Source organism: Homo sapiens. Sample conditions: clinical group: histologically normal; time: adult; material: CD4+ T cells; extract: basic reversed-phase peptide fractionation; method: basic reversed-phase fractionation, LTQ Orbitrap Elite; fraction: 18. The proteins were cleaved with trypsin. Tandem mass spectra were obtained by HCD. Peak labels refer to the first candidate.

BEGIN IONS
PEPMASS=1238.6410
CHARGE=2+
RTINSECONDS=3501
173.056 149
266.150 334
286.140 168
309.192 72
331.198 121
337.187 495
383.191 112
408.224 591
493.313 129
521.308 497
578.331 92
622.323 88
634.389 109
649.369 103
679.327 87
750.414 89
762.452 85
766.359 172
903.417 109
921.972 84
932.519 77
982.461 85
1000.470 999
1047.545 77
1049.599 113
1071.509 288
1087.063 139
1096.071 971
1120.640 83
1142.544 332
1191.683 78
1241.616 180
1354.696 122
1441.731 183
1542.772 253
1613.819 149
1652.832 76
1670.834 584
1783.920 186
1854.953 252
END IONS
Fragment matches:
y10	1000.470
y24++	1096.071
int(PPAAA)	408.224
y18	1670.834
int(PPAAAI)	521.308
int(PPAA)	337.187
int(PPA)	266.150
y12	1142.544
y11	1071.509
y16	1542.772
y20	1854.953
y19	1783.920
y15	1441.731
y13	1241.616
y8	766.359
b2	286.140
b1	173.056
y17	1613.819
y24-H2O++	1087.063
y14	1354.696
y3	331.198
b3	383.191
y9	903.417
b6	622.323
y7	679.327
y10-H2O	982.461
y23++	1047.545
y18-H2O	1652.832
Peptide candidates:
#1 (carb)-ELPPAAAIGATSLVAAPHSSSSSPSK, 0.99
Theoretical neutral mass: 2475.2605 Da | Mass error: +2.8 ppm | Intensity explained: 87% | Species: Homo sapiens